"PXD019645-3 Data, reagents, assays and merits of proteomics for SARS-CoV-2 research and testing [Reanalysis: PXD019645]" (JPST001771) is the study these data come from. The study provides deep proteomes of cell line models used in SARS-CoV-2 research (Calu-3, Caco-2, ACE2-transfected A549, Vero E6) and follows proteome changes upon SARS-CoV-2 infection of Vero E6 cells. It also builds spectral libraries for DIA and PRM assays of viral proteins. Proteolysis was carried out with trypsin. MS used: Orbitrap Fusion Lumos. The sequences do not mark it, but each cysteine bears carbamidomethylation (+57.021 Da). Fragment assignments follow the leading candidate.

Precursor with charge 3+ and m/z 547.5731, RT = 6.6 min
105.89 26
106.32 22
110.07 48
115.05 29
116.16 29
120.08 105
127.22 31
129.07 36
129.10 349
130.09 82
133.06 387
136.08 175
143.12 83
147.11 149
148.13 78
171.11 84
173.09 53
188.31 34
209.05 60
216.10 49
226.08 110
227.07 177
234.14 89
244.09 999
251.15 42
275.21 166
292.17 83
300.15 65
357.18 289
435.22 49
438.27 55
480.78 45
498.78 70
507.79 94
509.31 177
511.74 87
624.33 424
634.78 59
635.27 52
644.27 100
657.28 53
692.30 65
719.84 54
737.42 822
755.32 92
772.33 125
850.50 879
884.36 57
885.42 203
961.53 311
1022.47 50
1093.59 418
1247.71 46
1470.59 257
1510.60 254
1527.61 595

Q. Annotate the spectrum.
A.
110.07: immonium H
129.10: y1-18
130.09: y1-17
136.08: immonium Y
143.12: a2
147.11: y1
171.11: b2
234.14: y2
511.74: y8^2
634.78: y10^2
644.27: y5
692.30: y11^2
772.33: y6
885.42: y7
1022.47: y8
1470.59: y12
1510.60: y13-17
1527.61: y13

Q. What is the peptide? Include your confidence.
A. LGSDMDHLQSCYSK (firm, 99%)

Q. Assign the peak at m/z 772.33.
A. m/z 772.33 is due to y6, that is, the last 6 residues (QSCYSK), charge 1+.

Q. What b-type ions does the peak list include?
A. b2.

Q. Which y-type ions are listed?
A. y1, y2, y5, y6, y7, y8, y10, y11, y12 and y13.